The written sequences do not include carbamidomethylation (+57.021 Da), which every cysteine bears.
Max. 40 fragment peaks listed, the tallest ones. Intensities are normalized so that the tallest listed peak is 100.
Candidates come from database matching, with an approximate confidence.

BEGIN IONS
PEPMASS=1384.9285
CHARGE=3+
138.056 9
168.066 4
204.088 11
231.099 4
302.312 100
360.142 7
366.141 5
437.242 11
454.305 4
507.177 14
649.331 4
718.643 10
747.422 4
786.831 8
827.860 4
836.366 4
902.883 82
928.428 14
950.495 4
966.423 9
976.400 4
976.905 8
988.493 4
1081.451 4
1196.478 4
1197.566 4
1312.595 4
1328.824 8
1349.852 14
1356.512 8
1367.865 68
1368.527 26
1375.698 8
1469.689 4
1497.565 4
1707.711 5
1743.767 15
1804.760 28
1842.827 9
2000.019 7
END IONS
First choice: LGLGIDEDDPTADDSSAAVTEEM(+15.99)PPLEGDDDTSRMEEVD
Est. probability: 90%
Close rivals: none found
Modifications: oxidation on M23; Elemental formula: C167H262N42O77S2; Calculated mass: 4151.7318 Da; Precursor mass error: +7.7 ppm; Bond coverage: 14 of 38; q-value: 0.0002; Observed mass: 4151.764 Da; Order not fixed by the main ion series: L1-I5, D6-D9, P10-A12, D14-A18, T20-E22, P25-L26, G28-D29, T32-D39
Peak annotations: 902.883 y16²⁺, 1804.760 y16, 1368.527 y12, 1743.767 b18, 928.428 b9, 507.177 TEEM(+15.99) internal, 437.242 PPLE internal, 1842.827 b19, 966.423 y8, 976.905 y17²⁺+i, 360.142 TEE internal, 1707.711 y15, 1197.566 b12, 1196.478 y10, 454.305 b5, 976.400 y17²⁺, 1081.451 y9, 1312.595 b13, 1497.565 y13

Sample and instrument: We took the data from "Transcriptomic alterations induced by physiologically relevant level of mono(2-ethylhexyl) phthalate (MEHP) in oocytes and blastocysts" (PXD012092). The sample originates from Bos taurus. The study tests whether a physiologically relevant residual level of MEHP (20 nM) during in vitro maturation of bovine oocytes alters the oocytes and the blastocysts derived from them. The oocytes were matured with or without MEHP for 22 h, and a feasibility proteomic comparison was made on pools of 200 mature oocytes per group (control and MEHP). Recorded for this sample: material: in vitro matured oocytes (pool of 200). The protein sample was treated with trypsin for digestion. Which instrument? Q Exactive.